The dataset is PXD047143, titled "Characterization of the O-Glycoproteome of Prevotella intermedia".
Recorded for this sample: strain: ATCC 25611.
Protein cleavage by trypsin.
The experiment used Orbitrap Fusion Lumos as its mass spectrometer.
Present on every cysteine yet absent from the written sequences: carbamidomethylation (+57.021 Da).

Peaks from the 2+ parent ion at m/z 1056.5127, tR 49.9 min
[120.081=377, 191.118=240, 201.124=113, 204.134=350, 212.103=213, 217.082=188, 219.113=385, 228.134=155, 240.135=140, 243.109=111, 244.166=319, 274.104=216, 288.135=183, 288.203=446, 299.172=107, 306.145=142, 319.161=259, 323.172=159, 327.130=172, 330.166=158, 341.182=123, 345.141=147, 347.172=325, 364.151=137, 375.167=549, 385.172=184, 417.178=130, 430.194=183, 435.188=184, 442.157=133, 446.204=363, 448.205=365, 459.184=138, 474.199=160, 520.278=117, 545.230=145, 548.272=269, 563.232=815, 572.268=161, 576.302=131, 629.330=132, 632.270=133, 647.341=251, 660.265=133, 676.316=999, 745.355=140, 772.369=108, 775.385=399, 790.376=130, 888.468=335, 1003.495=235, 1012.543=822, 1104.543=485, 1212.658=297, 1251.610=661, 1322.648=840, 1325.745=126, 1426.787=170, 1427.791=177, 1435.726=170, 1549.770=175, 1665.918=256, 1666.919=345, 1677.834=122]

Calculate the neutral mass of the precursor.
A neutral mass of 2111.011 Da follows from (m/z − 1.00728) × 2.

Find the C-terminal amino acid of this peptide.
It is lysine (K).

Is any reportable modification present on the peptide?
The answer is yes: deamidation on N18.

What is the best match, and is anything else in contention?
* FASEGANIAFTDLVIDEN(deam)GK	0.99

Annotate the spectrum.
204.13: y2, 319.16: y3, 448.21: y4, 563.23: y5, 676.32: y6, 775.39: y7, 888.47: y8, 1003.50: y9, 1104.54: y10, 1251.61: y11, 1322.65: y12, 1435.73: y13, 1677.83: y16, 219.11: b2, 306.15: b3, 435.19: b4, 790.38: b8, 430.19: y4-H2O, 288.14: b3-H2O, 417.18: b4-H2O, 474.20: b5-H2O, 660.27: b7-NH3, 772.37: b8-H2O, 191.12: a2, 217.08: SE internal, 228.13: NI internal, 243.11: GAN internal, 274.10: SEG internal, 299.17: ANI internal, 330.17: TDL internal, 345.14: ASEG internal, 364.15: FTD internal, 120.08: imm. F

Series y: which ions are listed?
y2, y3, y4, y5, y6, y7, y8, y9, y10, y11, y12, y13 and y16.

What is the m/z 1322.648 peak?
The peak at m/z 1322.648 comes from y12, that is, the last 12 residues (AFTDLVIDENGK), charge 1+.

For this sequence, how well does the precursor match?
Using the theoretical m/z of 1056.5102, one obtains an error of +2.4 ppm.